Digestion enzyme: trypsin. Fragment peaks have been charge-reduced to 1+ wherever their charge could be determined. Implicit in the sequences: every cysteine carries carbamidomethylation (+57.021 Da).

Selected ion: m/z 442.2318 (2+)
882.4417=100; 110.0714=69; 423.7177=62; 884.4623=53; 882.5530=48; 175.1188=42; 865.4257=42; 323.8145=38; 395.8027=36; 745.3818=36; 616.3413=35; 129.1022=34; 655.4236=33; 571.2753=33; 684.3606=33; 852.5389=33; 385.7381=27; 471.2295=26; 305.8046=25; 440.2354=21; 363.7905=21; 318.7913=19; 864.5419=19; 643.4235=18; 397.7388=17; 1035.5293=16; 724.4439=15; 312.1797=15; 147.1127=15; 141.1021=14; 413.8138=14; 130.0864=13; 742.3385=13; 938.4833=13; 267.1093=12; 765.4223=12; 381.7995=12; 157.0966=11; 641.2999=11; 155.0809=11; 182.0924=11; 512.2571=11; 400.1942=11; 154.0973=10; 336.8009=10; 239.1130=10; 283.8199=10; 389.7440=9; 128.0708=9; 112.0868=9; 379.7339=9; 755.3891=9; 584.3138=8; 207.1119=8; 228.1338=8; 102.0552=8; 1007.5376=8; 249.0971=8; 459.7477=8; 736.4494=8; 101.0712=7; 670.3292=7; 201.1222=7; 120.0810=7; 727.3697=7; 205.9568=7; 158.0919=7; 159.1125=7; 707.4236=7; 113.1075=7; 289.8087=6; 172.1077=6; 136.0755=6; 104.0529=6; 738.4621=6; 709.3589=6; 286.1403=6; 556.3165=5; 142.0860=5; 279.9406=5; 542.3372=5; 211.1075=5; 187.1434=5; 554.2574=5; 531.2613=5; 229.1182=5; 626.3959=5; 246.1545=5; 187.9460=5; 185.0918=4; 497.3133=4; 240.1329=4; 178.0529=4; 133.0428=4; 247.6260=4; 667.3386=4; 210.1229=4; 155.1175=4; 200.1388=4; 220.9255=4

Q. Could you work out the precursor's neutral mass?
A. Evaluating 2 × (m/z − 1.00728) gives 882.449 Da.

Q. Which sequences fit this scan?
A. QALMQHR [99%]

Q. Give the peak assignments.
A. [(175.1188, "y1+"), (312.1797, "y2+"), (440.2354, "y3+"), (571.2753, "y4+"), (286.1403, "y4++"), (684.3606, "y5+"), (755.3891, "y6+"), (158.0919, "y1-NH3+"), (554.2574, "y4-NH3+"), (667.3386, "y5-NH3+"), (182.0924, "b2-H2O+"), (101.0712, "a1+"), (172.1077, "a2+"), (104.0529, "imm(M)"), (110.0714, "imm(H)"), (112.0868, "imm(R-NH3)")]

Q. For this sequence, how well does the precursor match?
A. Theoretical m/z = 442.2320, thus error = -0.4 ppm.